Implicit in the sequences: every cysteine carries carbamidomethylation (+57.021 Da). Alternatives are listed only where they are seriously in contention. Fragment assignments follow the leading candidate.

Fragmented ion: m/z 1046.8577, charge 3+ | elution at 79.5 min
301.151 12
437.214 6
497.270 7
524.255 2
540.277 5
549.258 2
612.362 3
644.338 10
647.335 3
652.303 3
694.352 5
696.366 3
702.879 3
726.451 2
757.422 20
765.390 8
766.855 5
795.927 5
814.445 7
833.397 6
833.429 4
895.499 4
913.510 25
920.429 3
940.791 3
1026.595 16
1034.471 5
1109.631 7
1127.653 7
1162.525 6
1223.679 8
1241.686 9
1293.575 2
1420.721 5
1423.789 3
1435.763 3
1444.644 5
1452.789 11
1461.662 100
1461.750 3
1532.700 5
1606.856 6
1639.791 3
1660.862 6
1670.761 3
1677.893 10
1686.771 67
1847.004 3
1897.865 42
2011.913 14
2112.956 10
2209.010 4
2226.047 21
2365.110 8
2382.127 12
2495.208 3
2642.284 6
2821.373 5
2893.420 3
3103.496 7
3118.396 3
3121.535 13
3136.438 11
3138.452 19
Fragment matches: 647.335 (y6), 833.397 (y8 +GE), 920.429 (y9 +S), 1034.471 (y10 +N), 1162.525 (y11 +Q), 1293.575 (y12 +M), 1461.662 (y14 +PA), 1532.700 (y15 +A), 766.855 (y15^2), 1686.771 (y17 +PG), 1897.865 (y19 +PN), 2011.913 (y20 +N), 2112.956 (y21 +T), 2226.047 (y22 +I), 2382.127 (y24 +GV), 2495.208 (y25 +L), 2642.284 (y26 +F), 301.151 (b3 +TQA), 497.270 (b5 +PV), 644.338 (b6 +F), 757.422 (b7 +L), 814.445 (b8 +G), 913.510 (b9 +V), 1026.595 (b10 +I), 1127.653 (b11 +T), 1241.686 (b12 +N), 1452.789 (b14 +PN), 1606.856 (b16 +PG), 1677.893 (b17 +A), 1444.644 (y14-NH3), 2209.010 (y22-NH3), 2365.110 (y24-NH3), 2821.373 (y28-NH3), 895.499 (b9-H2O), 1109.631 (b11-H2O), 1223.679 (b12-H2O), 1435.763 (b14-NH3), 1660.862 (b17-NH3), 437.214 (int. PNPGA)
Best hit: TQAPVFLGVITNPNPGAPAMQNSGESANLDK - high
Modified residues: none
Formula: C135H216N38O46S
Calculated monoisotopic mass: 3137.5452 Da
Mass error: +1.9 ppm
Cleavages seen: 18 of 30
Residues whose order the peaks leave open: T1-A3, P4-V5, P13-N14, P15-G16, P18-A19, G24-E25, S26-K31

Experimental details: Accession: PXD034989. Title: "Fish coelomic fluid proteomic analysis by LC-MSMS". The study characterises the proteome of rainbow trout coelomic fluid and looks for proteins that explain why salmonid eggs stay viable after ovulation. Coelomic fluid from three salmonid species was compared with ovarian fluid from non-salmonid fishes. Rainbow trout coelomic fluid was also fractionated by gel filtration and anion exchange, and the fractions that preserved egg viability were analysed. Enzymatic digestion was performed using trypsin. Source instrument: timsTOF Pro.